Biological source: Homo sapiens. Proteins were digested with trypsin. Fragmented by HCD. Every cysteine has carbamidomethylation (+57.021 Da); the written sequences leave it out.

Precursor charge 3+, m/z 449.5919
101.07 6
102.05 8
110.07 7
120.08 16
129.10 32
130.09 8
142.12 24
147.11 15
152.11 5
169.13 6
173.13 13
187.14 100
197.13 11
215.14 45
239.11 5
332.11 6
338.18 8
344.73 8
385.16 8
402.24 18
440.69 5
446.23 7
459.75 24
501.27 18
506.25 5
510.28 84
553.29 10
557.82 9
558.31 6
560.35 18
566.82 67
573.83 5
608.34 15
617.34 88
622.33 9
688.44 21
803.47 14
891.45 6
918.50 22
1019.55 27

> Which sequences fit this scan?
ITITN(+0.98)DKGRLSK
Match confidence: 0.99

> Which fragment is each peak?
129.10 is y1-H2O+, 130.09 is y1-NH3+, 147.11 is y1+, 187.14 is a2+, 197.13 is b2-H2O+, 215.14 is b2+, 332.11 is int(TN(+0.98)D), 344.73 is y6++, 402.24 is y7++, 459.75 is y8++, 501.27 is y9-H2O++, 510.28 is y9++, 557.82 is y10-H2O++, 558.31 is y10-NH3++, 560.35 is y5+, 566.82 is y10++, 608.34 is y11-H2O++, 617.34 is y11++, 688.44 is y6+, 803.47 is y7+, 918.50 is y8+, 1019.55 is y9+

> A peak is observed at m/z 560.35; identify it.
Peak m/z 560.35 -> y5+: the last 5 residues (GRLSK), charge 1+.

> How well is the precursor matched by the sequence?
The theoretical value, m/z 449.5928, yields a relative error of -2.0 ppm.

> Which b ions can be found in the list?
b2.